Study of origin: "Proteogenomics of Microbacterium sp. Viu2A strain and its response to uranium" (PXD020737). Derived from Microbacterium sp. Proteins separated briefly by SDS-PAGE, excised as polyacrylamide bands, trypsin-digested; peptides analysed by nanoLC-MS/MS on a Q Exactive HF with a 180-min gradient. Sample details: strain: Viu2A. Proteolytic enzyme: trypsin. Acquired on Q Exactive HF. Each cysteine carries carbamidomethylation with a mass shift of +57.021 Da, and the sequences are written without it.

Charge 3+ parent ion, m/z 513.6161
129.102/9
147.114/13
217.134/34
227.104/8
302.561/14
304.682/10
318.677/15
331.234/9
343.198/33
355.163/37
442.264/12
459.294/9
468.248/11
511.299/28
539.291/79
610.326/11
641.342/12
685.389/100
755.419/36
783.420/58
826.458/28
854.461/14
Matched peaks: 147.11 [y1 +K] | 331.23 [y3 +LA] | 459.29 [y4 +Q] | 685.39 [y6 +PE] | 343.20 [y6^2] | 539.29 [b5] | 318.68 [b6^2 +P] | 783.42 [b7 +F] | 854.46 [b8 +A] | 129.10 [y1-18] | 442.26 [y4-17] | 511.30 [a5] | 755.42 [a7] | 826.46 [a8] | 227.10 [internal PE] | 355.16 [internal PEQ] | 468.25 [internal PEQL]
Candidate: GDRPLPFAPEQLAK, probability 99%
Mods: none | Chemical formula: C70H111N19O20 | Theoretical neutral mass: 1537.8253 Da | Share of listed intensity explained: 86% | Bond coverage: 7 of 13 | Measured neutral mass: 1537.826 Da | Order not shown by the fragments: G1-L5, P9-E10, L12-A13